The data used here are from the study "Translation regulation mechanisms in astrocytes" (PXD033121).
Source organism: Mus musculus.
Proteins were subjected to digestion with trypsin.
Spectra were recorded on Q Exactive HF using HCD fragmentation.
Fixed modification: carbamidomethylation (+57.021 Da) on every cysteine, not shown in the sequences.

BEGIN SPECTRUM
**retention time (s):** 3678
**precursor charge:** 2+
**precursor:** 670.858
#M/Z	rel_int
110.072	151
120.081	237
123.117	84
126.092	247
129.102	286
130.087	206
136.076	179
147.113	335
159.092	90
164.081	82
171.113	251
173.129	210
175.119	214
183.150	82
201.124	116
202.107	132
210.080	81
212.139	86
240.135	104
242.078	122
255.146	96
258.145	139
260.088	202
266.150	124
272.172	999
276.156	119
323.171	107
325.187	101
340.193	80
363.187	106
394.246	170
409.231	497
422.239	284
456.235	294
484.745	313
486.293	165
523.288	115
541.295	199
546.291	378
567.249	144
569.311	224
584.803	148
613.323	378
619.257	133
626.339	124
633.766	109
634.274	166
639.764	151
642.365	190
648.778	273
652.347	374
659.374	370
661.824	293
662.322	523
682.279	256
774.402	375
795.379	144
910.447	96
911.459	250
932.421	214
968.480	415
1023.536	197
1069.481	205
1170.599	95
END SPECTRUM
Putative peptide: [Acetyl]-KFLDGIYVSEK [0.85]
Modifications: acetylation on the N-terminus | Share of listed intensity explained: 19% | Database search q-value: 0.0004 | Measured neutral mass: 1339.701 Da
Labelled peaks:
147.113	y1
276.156	y2
363.187	y3
910.447	y8
1023.536	y9
1170.599	y10
171.113	b1
546.291	b4
129.102	y1-H2O
130.087	y1-NH3
258.145	y2-H2O
120.081	Imm-F
136.076	Imm-Y